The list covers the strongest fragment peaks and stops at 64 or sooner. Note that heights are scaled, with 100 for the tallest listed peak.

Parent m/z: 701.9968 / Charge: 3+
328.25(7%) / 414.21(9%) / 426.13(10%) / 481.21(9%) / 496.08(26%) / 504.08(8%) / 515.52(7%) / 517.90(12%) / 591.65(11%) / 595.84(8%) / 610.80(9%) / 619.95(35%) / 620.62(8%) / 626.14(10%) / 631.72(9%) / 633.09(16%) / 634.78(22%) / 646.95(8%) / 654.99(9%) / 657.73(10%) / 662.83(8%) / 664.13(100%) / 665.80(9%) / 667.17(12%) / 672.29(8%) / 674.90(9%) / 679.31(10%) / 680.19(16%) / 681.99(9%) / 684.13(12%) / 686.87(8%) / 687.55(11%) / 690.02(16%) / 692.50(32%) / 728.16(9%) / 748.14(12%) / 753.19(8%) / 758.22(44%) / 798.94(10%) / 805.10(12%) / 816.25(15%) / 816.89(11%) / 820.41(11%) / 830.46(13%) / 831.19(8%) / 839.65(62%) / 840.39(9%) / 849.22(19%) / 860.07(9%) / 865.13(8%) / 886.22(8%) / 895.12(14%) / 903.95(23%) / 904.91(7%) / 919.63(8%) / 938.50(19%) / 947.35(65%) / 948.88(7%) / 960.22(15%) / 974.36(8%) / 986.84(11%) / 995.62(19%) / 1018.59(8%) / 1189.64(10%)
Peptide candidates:
1) LPSQYIYGFGETDHSSFR 99%
Modifications: none
Error: -0.6 ppm
Bond coverage: 11 of 17
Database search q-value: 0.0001
Source protein: Sucrase-isomaltase, intestinal (Mgam2-ps, A0A571BDS5)
Neutral mass: 2102.969 Da
Peak labels: b4 at 426.13, y4 at 496.08, y10(2+) at 591.65, y11(2+) at 619.95, y5 at 633.09, y17(3+) at 664.13, b6-18 at 684.13, y6 at 748.14, y13(2+) at 758.22, b14(2+) at 805.10, y14(2+) at 839.65, y7 at 849.22, b7 at 865.13, y15(2+) at 903.95, y16(2+) at 947.35, y8-18 at 960.22

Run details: Cleaved with trypsin. Tandem mass spectra were obtained on Orbitrap Fusion Lumos by means of CID fragmentation. Fragment tolerance: 0.5 m/z.